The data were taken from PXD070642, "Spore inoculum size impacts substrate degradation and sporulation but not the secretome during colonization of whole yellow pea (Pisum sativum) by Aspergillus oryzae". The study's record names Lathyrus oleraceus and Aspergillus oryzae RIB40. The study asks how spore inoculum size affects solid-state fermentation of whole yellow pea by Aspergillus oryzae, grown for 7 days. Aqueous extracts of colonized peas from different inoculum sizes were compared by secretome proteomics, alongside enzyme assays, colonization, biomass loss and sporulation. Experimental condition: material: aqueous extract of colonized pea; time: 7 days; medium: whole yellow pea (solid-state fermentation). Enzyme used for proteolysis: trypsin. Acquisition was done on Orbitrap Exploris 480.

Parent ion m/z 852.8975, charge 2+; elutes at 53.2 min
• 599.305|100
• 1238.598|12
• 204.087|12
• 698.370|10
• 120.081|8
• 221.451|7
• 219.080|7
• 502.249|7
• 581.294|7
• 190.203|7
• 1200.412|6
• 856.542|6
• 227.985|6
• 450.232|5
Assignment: FTAM[Oxidation]YYDVVPPEEK
Reliability: 0.90
Mods: oxidation on M4; Theoretical neutral mass: 1703.7753 Da; Precursor mass error: +3.0 ppm; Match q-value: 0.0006; Source protein: Glutathione reductase (AO090005001092, Q2UQV0); Protein positions: 393-406; Taxon: Aspergillus oryzae; Residues the ladder does not order: F1-M4, Y5-V8, P11-K14
Assigned peaks: 120.08 (imm. F), 219.08 (internal AM[Oxidation]), 502.25 (y4), 581.29 (y5-18), 599.31 (y5), 698.37 (y6), 1238.60 (y10)